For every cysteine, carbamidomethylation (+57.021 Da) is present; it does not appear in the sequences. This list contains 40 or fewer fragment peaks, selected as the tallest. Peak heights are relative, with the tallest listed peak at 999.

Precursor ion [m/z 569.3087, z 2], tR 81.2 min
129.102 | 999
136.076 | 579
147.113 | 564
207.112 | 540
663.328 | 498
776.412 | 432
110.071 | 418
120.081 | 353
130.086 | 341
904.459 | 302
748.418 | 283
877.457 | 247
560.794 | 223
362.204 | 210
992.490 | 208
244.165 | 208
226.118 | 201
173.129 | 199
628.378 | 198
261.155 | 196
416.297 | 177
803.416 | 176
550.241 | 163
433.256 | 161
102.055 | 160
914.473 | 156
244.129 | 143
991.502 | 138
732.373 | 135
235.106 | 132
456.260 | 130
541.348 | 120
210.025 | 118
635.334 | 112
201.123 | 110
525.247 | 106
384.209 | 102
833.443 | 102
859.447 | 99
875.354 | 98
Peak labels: y1+ at 147.113, y2+ at 261.155, y3+ at 362.204, b4+ at 550.241, b5+ at 663.328, b6+ at 776.412, b7+ at 877.457, b8+ at 991.502, y1-H2O+ at 129.102, y1-NH3+ at 130.086, y2-NH3+ at 244.129, b7-H2O+ at 859.447, a5+ at 635.334, a6+ at 748.418, prec-NH3++ at 560.794, immonium F at 120.081
Peptide call: RDFMLITNK
ID confidence: 0.99
PTMs: none
Precursor mass error: +1.4 ppm
Bonds covered: 5 of 8
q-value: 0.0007
Protein's organism: Homo sapiens
Order taken from the database: R1-M4

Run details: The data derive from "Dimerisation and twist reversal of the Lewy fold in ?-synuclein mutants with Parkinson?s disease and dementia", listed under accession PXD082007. Source organism: Homo sapiens. Sample details: material: brain; extract: sarkosyl-insoluble fraction; clinical group: Parkinson's disease; method: label-free LC-MS/MS, Q Exactive Plus. Proteins were digested with trypsin. Precursor fragmentation: HCD.